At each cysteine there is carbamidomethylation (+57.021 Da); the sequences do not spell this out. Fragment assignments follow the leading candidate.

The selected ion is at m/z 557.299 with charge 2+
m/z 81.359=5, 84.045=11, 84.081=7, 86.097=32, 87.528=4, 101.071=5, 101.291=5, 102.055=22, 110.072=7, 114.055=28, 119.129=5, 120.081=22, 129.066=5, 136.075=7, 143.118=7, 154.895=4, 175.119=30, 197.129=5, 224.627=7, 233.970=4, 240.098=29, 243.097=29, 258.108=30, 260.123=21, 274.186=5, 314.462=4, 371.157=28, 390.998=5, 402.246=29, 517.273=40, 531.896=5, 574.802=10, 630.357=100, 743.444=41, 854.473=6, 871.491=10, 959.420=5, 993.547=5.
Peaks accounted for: 175.119 -> y1 +R | 274.186 -> y2 +V | 402.246 -> y3 +Q | 517.273 -> y4 +D | 630.357 -> y5 +L | 743.444 -> y6 +I | 871.491 -> y7 +Q | 114.055 -> b1 +(ac)-A | 243.097 -> b2 +E | 371.157 -> b3 +Q | 854.473 -> y7-17 | 240.098 -> internal EQ-18 | 258.108 -> internal EQ | 84.045 -> immonium E-18 | 86.097 -> immonium L/I | 101.071 -> immonium Q | 102.055 -> immonium E
Best hit: (ac)-AEQILDQVR
Conf.: very high
Lower-ranked matches: none
PTMs: acetylation on the N-terminus
Chemical formula: C47H80N14O17
Calculated mass: 1112.5826 Da
Share of listed intensity explained: 76%
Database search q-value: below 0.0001
Source protein: Signal peptidase complex subunit 1 (BJF96_g4623, A0A2J8ECE6)
Residues: 2-10
Observed mass: 1112.583 Da
Order not fixed by the main ion series: none

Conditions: Sample organism: Verticillium dahliae JR2. Recorded for this sample: strain: JR2; material: mycelium; medium: potato dextrose medium; time: 72 h growth; extract: GFP-Trap affinity pull-down. The sample was digested using trypsin. Run on Q Exactive HF. Processing: isotope clusters collapsed and converted to charge 1; other peaks left as measured.